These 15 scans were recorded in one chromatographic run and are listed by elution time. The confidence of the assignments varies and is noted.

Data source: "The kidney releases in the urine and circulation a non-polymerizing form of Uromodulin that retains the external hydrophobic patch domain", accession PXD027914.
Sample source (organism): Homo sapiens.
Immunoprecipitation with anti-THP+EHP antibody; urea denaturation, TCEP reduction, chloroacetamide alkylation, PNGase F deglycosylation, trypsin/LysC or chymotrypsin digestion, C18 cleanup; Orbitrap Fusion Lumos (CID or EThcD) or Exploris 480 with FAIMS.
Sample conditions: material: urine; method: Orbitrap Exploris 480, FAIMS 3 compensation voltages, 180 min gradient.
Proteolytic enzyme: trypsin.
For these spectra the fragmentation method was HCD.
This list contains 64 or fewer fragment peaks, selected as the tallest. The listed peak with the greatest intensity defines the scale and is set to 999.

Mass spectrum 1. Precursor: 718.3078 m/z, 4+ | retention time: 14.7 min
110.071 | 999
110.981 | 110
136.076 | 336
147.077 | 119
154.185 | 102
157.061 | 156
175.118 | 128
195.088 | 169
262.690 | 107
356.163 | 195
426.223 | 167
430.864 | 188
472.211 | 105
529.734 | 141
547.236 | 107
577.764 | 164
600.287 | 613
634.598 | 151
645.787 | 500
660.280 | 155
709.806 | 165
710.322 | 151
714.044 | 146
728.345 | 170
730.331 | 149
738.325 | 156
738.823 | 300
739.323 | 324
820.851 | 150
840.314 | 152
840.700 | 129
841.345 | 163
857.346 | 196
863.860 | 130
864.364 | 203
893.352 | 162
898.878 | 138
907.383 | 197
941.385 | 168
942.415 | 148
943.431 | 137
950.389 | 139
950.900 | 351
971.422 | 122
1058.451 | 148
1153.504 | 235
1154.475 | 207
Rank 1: SEQHGSSSGLSSSYGQ[Deamidated]HGSGSHQSSGHGR
Estimated confidence: moderate
Interpreted peaks: 110.071 -> Imm-H; 136.076 -> Imm-Y; 175.118 -> y1; 195.088 -> internal HG; 356.163 -> y7-NH3 2+; 426.223 -> y4; 430.864 -> y13 3+; 547.236 -> y16 3+; 600.287 -> y6; 645.787 -> y13 2+; 710.322 -> y14 2+; 714.044 -> p-NH3 4+; 728.345 -> y7; 738.823 -> y15 2+; 739.323 -> y15 2+ M+1; 840.314 -> b9-NH3; 857.346 -> b9; 863.860 -> y17 2+; 864.364 -> y17 2+ M+1; 898.878 -> y18-NH3 2+; 907.383 -> y18 2+; 950.900 -> y19 2+; 1153.504 -> y12

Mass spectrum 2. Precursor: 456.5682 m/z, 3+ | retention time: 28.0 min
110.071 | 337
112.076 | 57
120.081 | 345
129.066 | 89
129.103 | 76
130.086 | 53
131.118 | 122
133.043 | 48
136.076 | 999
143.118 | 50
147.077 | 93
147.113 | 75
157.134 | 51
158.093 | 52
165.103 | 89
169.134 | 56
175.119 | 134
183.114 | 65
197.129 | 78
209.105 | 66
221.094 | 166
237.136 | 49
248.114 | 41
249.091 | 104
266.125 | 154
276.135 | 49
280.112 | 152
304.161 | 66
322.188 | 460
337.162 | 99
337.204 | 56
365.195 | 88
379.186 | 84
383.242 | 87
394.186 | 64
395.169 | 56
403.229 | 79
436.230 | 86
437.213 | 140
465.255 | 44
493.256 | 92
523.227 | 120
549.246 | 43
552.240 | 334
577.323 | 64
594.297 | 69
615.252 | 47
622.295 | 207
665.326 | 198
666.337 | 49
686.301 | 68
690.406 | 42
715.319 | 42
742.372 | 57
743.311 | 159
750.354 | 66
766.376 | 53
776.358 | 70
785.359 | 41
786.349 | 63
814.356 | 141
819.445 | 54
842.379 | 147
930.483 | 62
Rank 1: LC[Carbamidomethyl]FQELGHHVK
Estimated confidence: moderate
Interpreted peaks: 110.071 -> Imm-H; 120.081 -> Imm-F; 129.103 -> y1-H2O; 130.086 -> y1-NH3; 133.043 -> Imm-C(cam); 147.113 -> y1; 383.242 -> y3; 465.255 -> y8-H2O 2+; 549.246 -> b4; 577.323 -> y5; 690.406 -> y6; 819.445 -> y7; 930.483 -> y8-NH3

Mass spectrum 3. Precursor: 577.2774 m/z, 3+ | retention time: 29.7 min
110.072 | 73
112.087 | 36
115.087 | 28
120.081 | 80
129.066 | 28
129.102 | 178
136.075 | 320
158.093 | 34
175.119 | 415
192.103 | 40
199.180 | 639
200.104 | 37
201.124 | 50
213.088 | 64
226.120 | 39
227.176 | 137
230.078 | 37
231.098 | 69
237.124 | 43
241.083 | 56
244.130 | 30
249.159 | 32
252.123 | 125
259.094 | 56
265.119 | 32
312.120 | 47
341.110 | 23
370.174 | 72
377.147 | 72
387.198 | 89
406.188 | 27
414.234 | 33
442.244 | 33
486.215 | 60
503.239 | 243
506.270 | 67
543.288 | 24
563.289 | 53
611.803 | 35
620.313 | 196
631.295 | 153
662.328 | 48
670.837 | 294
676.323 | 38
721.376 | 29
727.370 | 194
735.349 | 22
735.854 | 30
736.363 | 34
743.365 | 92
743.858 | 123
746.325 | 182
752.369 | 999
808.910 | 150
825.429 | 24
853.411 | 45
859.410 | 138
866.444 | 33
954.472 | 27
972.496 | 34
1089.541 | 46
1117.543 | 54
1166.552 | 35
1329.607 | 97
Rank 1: EEAQGDKIIDGAPC[Carbamidomethyl]AR
Estimated confidence: very strong
Formula: C70H116N22O27S
Species: Homo sapiens
Specificity: one end was not made by the enzyme
Order taken from the database: A3-K7, G11-A12, C14-A15
Interpreted peaks: 112.087 -> Imm-R-NH3; 158.093 -> y1-NH3; 175.119 -> y1; 226.120 -> internal GAP; 231.098 -> a2; 241.083 -> b2-H2O; 252.123 -> y4 2+; 259.094 -> b2; 312.120 -> b3-H2O; 406.188 -> y3; 414.234 -> internal GDKI; 486.215 -> y4-NH3; 503.239 -> y4; 631.295 -> y6; 727.370 -> y14-H2O 2+; 736.363 -> y14 2+; 746.325 -> y7; 853.411 -> b8-H2O; 859.410 -> y8; 954.472 -> y9-H2O; 972.496 -> y9

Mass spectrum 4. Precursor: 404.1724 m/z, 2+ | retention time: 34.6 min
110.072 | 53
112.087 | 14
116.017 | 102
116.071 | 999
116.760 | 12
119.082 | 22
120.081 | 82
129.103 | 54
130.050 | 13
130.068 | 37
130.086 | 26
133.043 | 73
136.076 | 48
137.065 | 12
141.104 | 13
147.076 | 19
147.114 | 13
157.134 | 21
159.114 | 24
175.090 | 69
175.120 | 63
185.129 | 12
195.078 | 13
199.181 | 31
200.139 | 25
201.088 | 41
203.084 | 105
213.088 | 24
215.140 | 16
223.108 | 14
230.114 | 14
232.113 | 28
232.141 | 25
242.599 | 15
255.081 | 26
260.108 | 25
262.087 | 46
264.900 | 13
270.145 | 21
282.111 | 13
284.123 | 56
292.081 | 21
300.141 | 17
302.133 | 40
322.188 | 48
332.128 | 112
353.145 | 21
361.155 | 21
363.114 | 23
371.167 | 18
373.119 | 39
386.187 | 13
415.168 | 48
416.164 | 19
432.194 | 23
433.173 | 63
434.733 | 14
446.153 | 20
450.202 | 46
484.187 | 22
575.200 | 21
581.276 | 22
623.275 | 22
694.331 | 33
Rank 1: MAETC[Carbamidomethyl]VP
Estimated confidence: strong
Formula: C32H54N8O12S2
Species: Homo sapiens
Specificity: one end was not made by the enzyme
Order taken from the database: M1-A2
Interpreted peaks: 116.071 -> y1; 133.043 -> Imm-C(cam); 175.090 -> a2; 201.088 -> internal AE; 203.084 -> b2; 215.140 -> y2; 232.113 -> internal C[Carbamidomethyl]V-CO; 260.108 -> internal C[Carbamidomethyl]V; 262.087 -> internal TC[Carbamidomethyl]; 284.123 -> internal AET-H2O; 302.133 -> internal AET; 332.128 -> b3; 361.155 -> internal TC[Carbamidomethyl]V; 415.168 -> b4-H2O; 433.173 -> b4; 575.200 -> b5-H2O

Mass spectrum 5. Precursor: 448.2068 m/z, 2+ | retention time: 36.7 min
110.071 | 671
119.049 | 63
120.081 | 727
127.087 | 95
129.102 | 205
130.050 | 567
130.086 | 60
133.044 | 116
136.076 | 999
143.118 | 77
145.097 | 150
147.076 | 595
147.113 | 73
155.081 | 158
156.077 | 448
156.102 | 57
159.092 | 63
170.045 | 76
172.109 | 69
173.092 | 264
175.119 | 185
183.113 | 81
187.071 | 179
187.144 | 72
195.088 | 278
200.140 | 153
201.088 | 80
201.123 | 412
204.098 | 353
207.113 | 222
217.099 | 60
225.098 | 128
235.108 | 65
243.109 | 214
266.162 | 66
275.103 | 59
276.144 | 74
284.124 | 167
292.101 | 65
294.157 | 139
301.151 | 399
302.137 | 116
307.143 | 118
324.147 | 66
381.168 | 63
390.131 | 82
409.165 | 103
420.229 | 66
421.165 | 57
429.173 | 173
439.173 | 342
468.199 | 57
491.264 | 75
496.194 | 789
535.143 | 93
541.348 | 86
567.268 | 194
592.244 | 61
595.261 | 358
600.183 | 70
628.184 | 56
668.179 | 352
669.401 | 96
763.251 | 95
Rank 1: DWHGVPGQ
Estimated confidence: very strong
Formula: C40H54N12O12
Species: Homo sapiens
Specificity: one end was not made by the enzyme
Order taken from the database: D1-H3
Interpreted peaks: 110.071 -> Imm-H; 130.050 -> y1-NH3; 147.076 -> y1; 159.092 -> Imm-W; 187.071 -> y2-NH3; 204.098 -> y2; 284.124 -> y3-NH3; 294.157 -> internal HGV; 301.151 -> y3; 381.168 -> internal WHG; 421.165 -> b3-H2O; 439.173 -> b3; 468.199 -> a4; 496.194 -> b4; 567.268 -> a5; 595.261 -> b5

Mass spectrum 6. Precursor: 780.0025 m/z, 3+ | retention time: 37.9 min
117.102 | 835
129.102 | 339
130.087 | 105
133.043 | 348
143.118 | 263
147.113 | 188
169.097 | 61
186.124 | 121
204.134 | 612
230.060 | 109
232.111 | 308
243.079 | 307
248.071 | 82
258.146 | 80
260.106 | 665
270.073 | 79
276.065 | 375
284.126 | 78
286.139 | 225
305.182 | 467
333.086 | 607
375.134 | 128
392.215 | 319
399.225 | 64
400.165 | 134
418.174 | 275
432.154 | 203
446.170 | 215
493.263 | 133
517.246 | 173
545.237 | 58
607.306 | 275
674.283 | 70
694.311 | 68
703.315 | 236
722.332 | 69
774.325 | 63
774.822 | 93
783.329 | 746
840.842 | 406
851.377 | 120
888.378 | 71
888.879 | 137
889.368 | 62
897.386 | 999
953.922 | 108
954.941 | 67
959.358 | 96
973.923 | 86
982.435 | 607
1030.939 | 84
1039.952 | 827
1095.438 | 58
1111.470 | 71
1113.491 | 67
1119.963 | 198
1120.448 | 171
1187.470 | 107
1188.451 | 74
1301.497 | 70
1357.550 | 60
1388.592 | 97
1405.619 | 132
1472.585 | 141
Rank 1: VC[Carbamidomethyl]DGILDC[Carbamidomethyl]PGREDEN[Deamidated]NTSTGK
Estimated confidence: strong
Formula: C91H148N28O40S2
Species: Homo sapiens
Order taken from the database: P9-R11, E12-D13
Interpreted peaks: 129.102 -> y1-H2O; 130.087 -> y1-NH3; 133.043 -> Imm-C(cam); 147.113 -> y1; 186.124 -> y2-H2O; 204.134 -> y2; 232.111 -> a2; 248.071 -> internal C[Carbamidomethyl]D-CO; 260.106 -> b2; 276.065 -> internal C[Carbamidomethyl]D; 286.139 -> internal DGI; 305.182 -> y3; 333.086 -> internal C[Carbamidomethyl]DG; 375.134 -> b3; 392.215 -> y4; 399.225 -> internal DGIL; 432.154 -> b4; 446.170 -> internal C[Carbamidomethyl]DGI; 493.263 -> y5; 517.246 -> a5; 545.237 -> b5; 607.306 -> y6; 694.311 -> y13-H2O 2+; 703.315 -> y13 2+; 722.332 -> y7; 774.325 -> p-NH3 3+; 774.822 -> y14-NH3 2+; 783.329 -> y14 2+; 840.842 -> y15 2+; 851.377 -> y8; 888.378 -> y16-H2O 2+; 888.879 -> y16-NH3 2+; 897.386 -> y16 2+; 953.922 -> y17 2+; 973.923 -> y18-NH3 2+; 982.435 -> y18 2+; 1030.939 -> y19-H2O 2+; 1039.952 -> y19 2+; 1095.438 -> y10; 1119.963 -> y20 2+; 1388.592 -> y13-NH3; 1405.619 -> y13

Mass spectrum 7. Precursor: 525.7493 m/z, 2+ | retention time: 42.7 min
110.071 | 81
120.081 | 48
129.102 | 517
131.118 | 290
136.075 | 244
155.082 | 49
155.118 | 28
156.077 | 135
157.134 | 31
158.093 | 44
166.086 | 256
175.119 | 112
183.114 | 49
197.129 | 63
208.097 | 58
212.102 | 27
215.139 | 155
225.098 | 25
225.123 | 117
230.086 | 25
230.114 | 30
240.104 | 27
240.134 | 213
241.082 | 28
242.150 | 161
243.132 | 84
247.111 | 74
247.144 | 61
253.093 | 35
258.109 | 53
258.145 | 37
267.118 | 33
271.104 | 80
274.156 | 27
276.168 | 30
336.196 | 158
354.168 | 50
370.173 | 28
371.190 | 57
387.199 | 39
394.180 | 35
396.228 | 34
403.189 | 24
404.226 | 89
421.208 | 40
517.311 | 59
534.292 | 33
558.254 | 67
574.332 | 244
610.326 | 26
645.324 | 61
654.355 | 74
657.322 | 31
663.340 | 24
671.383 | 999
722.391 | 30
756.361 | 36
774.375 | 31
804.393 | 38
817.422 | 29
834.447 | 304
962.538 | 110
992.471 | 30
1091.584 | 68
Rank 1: VM[Oxidation]FVTSVDH
Estimated confidence: strong
Formula: C46H71N11O15S
Species: Homo sapiens
Specificity: one end was not made by the enzyme
Order taken from the database: V1-M2, T5-S6
Interpreted peaks: 110.071 -> Imm-H; 120.081 -> Imm-F; 156.077 -> y1; 183.114 -> b2-CH4SO; 247.111 -> b2; 253.093 -> y2-H2O; 271.104 -> y2; 370.173 -> y3; 394.180 -> b3; 558.254 -> y5; 657.322 -> y6; 804.393 -> y7

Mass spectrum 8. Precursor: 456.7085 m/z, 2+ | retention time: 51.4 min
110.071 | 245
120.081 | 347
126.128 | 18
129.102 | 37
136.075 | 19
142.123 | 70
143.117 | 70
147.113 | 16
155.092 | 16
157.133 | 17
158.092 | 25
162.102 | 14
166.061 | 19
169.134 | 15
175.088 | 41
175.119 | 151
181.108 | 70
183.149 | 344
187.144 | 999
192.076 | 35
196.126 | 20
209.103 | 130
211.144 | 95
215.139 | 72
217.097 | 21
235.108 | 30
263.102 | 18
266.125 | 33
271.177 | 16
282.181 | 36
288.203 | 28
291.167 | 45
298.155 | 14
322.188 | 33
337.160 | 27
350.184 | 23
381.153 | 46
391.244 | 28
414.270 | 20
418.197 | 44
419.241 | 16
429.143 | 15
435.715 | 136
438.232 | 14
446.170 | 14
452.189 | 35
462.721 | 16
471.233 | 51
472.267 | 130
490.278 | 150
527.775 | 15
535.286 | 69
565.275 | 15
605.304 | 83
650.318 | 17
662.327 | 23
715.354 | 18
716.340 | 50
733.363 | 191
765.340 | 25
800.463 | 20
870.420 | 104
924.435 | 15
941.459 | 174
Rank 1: FDDPFSGK
Estimated confidence: strong
Formula: C42H57N9O14
Species: Homo sapiens
Specificity: one end was not made by the enzyme
Order taken from the database: S6-G7
Interpreted peaks: 120.081 -> Imm-F; 129.102 -> y1-H2O; 147.113 -> y1; 235.108 -> a2; 263.102 -> b2; 291.167 -> y3; 438.232 -> y4; 535.286 -> y5; 650.318 -> y6; 765.340 -> y7

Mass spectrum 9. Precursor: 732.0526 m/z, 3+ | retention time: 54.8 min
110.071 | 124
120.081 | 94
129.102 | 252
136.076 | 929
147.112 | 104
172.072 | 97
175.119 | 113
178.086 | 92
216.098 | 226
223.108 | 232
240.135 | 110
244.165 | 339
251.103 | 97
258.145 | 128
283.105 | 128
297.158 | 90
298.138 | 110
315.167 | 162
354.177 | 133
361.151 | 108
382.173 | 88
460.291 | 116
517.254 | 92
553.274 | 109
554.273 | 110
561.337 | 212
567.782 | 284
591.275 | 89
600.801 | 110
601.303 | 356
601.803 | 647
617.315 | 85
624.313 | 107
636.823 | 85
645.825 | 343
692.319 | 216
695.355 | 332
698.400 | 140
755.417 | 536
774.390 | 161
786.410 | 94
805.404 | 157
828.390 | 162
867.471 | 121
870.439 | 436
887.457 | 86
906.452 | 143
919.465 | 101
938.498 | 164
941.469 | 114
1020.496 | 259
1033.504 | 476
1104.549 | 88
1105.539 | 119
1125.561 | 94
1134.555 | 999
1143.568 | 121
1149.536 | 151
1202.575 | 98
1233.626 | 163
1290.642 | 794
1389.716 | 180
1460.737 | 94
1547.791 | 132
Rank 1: LQDERAN[Deamidated]LTTLAGTHTNIPK
Estimated confidence: moderate
Alternatives: LQ[Deamidated]DERANLTTLAGTHTNIPK, very weak
These differ only in where the modification sits.
Species: Homo sapiens
Interpreted peaks (first sequence): 110.071 -> Imm-H; 129.102 -> y1-H2O; 147.112 -> y1; 244.165 -> y2; 624.313 -> b5-H2O; 695.355 -> b6-H2O; 828.390 -> b7; 867.471 -> y8; 919.465 -> b17 2+; 938.498 -> y9; 941.469 -> b8; 1125.561 -> b10-H2O; 1143.568 -> b10

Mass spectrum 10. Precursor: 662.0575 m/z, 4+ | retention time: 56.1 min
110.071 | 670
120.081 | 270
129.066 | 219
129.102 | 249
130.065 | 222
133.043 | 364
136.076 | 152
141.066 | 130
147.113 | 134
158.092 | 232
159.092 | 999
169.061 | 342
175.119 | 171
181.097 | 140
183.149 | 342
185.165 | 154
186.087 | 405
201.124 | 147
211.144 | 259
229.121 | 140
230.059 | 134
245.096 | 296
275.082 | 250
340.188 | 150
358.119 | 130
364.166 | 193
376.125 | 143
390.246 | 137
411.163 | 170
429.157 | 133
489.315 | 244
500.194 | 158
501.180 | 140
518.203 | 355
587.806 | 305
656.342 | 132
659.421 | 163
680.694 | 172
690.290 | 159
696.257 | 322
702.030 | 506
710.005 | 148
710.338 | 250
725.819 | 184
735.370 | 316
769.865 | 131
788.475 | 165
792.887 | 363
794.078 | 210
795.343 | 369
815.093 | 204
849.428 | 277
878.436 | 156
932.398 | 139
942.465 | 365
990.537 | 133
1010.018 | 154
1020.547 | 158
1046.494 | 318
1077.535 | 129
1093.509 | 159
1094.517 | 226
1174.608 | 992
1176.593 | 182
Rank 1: C[Carbamidomethyl]NTAAPM[Oxidation]WLN[Deamidated]GTHPSSDEGIVSRK
Estimated confidence: strong
Alternatives: C[Carbamidomethyl]NTAAP[Oxidation]MWLN[Deamidated]GTHPSSDEGIVSRK, very weak
These differ only in where the modification sits.
Formula: C110H173N33O39S2
Species: Homo sapiens
Order taken from the database: C1-N2, P6-M7, G11-T12, P14-D17, G19-I20, S22-R23
Interpreted peaks (first sequence): 110.071 -> Imm-H; 129.102 -> y1-H2O; 133.043 -> a1; 147.113 -> y1; 159.092 -> Imm-W; 201.124 -> internal LN[Deamidated]-CO; 229.121 -> internal LN[Deamidated]; 245.096 -> internal PM[Oxidation]; 275.082 -> b2; 358.119 -> b3-H2O; 376.125 -> b3; 390.246 -> y3; 411.163 -> internal N[Deamidated]GTH; 429.157 -> b4-H2O; 489.315 -> y4; 500.194 -> b5-H2O; 501.180 -> b5-NH3; 518.203 -> b5; 587.806 -> y11 2+; 656.342 -> y12 2+; 659.421 -> y6; 710.005 -> y19 3+; 710.338 -> y19 3+ M+1; 735.370 -> y14 2+; 788.475 -> y7; 792.887 -> y15 2+; 849.428 -> y16 2+; 942.465 -> y17 2+; 1174.608 -> y11

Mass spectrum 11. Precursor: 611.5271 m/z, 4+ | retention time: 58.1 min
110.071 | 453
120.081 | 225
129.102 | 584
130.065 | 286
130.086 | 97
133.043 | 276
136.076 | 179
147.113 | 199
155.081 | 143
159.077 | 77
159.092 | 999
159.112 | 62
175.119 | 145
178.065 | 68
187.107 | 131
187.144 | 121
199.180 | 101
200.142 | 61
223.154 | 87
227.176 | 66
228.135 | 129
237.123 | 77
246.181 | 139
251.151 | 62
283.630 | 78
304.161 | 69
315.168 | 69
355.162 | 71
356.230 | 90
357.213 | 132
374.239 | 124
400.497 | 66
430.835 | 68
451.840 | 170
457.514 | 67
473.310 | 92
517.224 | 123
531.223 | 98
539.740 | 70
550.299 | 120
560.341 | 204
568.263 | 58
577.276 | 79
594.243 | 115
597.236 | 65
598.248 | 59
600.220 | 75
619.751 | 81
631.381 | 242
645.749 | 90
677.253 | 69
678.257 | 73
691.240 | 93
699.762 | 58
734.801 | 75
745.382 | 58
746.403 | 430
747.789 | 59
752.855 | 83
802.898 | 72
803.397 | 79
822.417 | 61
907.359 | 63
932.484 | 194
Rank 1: unknown

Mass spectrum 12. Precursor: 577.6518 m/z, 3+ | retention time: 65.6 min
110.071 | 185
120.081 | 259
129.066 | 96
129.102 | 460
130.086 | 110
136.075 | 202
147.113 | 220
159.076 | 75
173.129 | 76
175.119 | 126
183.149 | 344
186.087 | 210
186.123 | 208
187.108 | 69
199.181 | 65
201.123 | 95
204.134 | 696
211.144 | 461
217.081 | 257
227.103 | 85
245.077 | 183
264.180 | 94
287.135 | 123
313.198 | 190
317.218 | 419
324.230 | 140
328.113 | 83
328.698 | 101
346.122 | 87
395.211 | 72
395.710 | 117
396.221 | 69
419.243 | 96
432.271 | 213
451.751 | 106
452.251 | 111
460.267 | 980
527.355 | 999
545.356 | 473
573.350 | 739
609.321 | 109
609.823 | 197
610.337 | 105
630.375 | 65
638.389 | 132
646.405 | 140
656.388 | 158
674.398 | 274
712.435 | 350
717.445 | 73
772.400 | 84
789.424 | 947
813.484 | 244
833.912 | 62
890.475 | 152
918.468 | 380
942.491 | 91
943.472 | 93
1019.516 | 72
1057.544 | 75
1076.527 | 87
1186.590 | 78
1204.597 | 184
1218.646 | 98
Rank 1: RGVFITN[Deamidated]ETGQPLIGK
Estimated confidence: very strong
Formula: C77H127N21O24
Species: Homo sapiens
Order taken from the database: R1-V3, P12-L13
Interpreted peaks: 120.081 -> Imm-F; 129.102 -> y1-H2O; 130.086 -> y1-NH3; 147.113 -> y1; 159.076 -> internal TG; 183.149 -> internal PL-CO; 186.087 -> internal GQ; 186.123 -> y2-H2O; 187.108 -> y2-NH3; 204.134 -> y2; 211.144 -> internal PL; 217.081 -> internal TN[Deamidated]; 245.077 -> internal N[Deamidated]E; 264.180 -> y5 2+; 287.135 -> internal TGQ; 313.198 -> b3; 317.218 -> y3; 324.230 -> internal PLI; 328.113 -> internal TN[Deamidated]E-H2O; 328.698 -> b6-H2O 2+; 346.122 -> internal TN[Deamidated]E; 396.221 -> internal GQPL; 432.271 -> a4; 460.267 -> b4; 527.355 -> y5; 545.356 -> a5; 573.350 -> b5; 638.389 -> y6-NH3; 646.405 -> a6; 656.388 -> b6-H2O; 674.398 -> b6; 712.435 -> y7; 772.400 -> b7-NH3; 789.424 -> b7; 813.484 -> y8; 890.475 -> a8; 918.468 -> b8; 1019.516 -> b9; 1057.544 -> y10; 1076.527 -> b10; 1186.590 -> b11-H2O; 1204.597 -> b11

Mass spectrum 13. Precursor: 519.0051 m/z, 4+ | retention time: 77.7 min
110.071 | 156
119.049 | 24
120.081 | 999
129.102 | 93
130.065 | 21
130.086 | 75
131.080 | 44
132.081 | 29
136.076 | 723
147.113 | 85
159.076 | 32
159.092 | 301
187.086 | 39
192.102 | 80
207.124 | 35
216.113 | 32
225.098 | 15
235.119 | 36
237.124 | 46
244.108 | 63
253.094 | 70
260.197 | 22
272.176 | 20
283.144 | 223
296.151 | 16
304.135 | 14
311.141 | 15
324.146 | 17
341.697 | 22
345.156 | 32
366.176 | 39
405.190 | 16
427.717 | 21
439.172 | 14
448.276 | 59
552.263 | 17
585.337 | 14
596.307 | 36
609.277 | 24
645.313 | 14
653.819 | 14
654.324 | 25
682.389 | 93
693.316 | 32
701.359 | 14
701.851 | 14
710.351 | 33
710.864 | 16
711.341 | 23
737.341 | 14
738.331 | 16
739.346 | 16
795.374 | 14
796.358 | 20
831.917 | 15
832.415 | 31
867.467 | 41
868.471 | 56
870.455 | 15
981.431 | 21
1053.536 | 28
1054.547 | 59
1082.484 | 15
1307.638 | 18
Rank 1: FYTGWLDHWGQPHSTIK
Estimated confidence: very strong
Formula: C99H133N25O25
Species: Homo sapiens
Specificity: one end was not made by the enzyme
Order taken from the database: F1-Y2, T3-W9, G10-Q11, S14-T15
Interpreted peaks: 110.071 -> Imm-H; 120.081 -> Imm-F; 129.102 -> y1-H2O; 130.086 -> y1-NH3; 131.080 -> internal TG-CO; 136.076 -> Imm-Y; 147.113 -> y1; 159.076 -> internal TG; 159.092 -> Imm-W; 207.124 -> internal PH-CO; 216.113 -> internal GW-CO; 225.098 -> internal HS; 235.119 -> internal PH; 244.108 -> internal GW; 253.094 -> internal DH; 260.197 -> y2; 283.144 -> a2; 296.151 -> internal HW-CO; 311.141 -> b2; 324.146 -> internal HW; 341.697 -> y6 2+; 345.156 -> internal TGW; 366.176 -> internal LDH; 439.172 -> internal DHW; 448.276 -> y4; 585.337 -> y5; 682.389 -> y6; 867.467 -> y8

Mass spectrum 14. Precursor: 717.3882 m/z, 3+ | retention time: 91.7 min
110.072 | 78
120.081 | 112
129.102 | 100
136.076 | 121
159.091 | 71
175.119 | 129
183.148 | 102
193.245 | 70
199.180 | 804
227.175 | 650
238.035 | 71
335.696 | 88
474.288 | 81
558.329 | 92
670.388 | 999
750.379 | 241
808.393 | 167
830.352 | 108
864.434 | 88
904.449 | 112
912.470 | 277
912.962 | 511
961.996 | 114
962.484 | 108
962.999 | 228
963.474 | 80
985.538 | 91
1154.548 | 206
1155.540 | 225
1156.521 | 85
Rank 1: IIVPLN[Deamidated]NREN[Deamidated]ISDPTSPLR
Estimated confidence: weak
Alternatives: IIVPLN[Deamidated]N[Deamidated]RENISDPTSPLR, very weak
These differ only in where the modification sits.
Species: Homo sapiens
Interpreted peaks (first sequence): 175.119 -> y1; 199.180 -> a2; 227.175 -> b2; 335.696 -> y6 2+; 670.388 -> y6; 750.379 -> y13 2+; 864.434 -> y15 2+; 904.449 -> y16-NH3 2+; 912.962 -> y16 2+; 962.484 -> y17 2+; 985.538 -> y9

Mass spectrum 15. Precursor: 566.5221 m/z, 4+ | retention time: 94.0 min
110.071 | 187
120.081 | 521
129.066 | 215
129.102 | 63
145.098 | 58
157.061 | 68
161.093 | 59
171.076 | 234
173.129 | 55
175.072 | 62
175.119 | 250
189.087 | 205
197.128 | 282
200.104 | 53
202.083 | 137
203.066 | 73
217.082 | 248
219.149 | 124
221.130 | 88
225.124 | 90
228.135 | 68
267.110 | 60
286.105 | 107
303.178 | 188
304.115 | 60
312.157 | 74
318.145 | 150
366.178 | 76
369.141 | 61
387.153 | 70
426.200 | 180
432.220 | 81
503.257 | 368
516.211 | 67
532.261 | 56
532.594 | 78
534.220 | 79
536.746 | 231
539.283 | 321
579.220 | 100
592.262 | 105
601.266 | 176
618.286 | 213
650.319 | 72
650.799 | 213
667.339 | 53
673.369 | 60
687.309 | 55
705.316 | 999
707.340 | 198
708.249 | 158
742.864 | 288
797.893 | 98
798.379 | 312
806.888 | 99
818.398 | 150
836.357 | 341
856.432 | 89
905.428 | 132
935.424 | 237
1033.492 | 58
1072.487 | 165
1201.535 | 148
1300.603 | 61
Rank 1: TN[Deamidated]STFVQALVEHVKEEC[Carbamidomethyl]DR
Estimated confidence: strong
Formula: C95H151N27O35S
Species: Homo sapiens
Order taken from the database: T1-N2, T4-F5, K14-E15, E16-D18
Interpreted peaks: 110.071 -> Imm-H; 120.081 -> Imm-F; 175.072 -> internal N[Deamidated]S-CO; 175.119 -> y1; 189.087 -> a2; 200.104 -> internal QA; 203.066 -> internal N[Deamidated]S; 217.082 -> b2; 228.135 -> internal VQ; 267.110 -> internal EH; 286.105 -> b3-H2O; 304.115 -> b3; 366.178 -> internal VEH; 387.153 -> b4-H2O; 534.220 -> b5-H2O; 536.746 -> y8 2+; 579.220 -> y4; 592.262 -> y9-H2O 2+; 601.266 -> y9 2+; 650.799 -> y10 2+; 707.340 -> y11 2+; 742.864 -> y12 2+; 797.893 -> y13-H2O 2+; 798.379 -> y13-NH3 2+; 806.888 -> y13 2+; 836.357 -> y6; 856.432 -> y14 2+; 935.424 -> y7; 1072.487 -> y8; 1201.535 -> y9; 1300.603 -> y10